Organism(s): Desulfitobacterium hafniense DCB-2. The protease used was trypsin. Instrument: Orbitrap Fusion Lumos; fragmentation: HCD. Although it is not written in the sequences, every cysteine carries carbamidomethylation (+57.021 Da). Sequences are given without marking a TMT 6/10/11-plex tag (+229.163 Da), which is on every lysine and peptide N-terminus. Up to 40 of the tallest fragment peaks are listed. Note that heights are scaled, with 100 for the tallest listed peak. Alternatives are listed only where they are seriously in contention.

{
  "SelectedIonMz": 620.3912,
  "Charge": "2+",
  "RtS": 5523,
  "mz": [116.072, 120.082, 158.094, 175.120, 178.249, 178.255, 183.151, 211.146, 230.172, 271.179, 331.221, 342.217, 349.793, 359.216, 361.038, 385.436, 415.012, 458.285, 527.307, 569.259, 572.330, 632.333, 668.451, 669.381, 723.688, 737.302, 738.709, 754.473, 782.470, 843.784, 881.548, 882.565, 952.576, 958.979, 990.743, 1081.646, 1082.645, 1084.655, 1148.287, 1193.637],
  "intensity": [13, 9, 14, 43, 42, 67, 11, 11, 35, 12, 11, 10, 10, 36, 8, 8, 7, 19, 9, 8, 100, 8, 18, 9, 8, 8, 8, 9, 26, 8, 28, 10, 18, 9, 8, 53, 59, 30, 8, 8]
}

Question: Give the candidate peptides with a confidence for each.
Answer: EVNPLVALR, probability 99%

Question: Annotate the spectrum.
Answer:
mz,ion
158.094,y1-17
175.120,y1
183.151,PL-28 internal
211.146,PL internal
230.172,tag ion
271.179,y2-17
331.221,a1
342.217,y3-17
359.216,b1
458.285,b2
572.330,b3
668.451,y6
669.381,b4
754.473,a5
782.470,b5
952.576,b7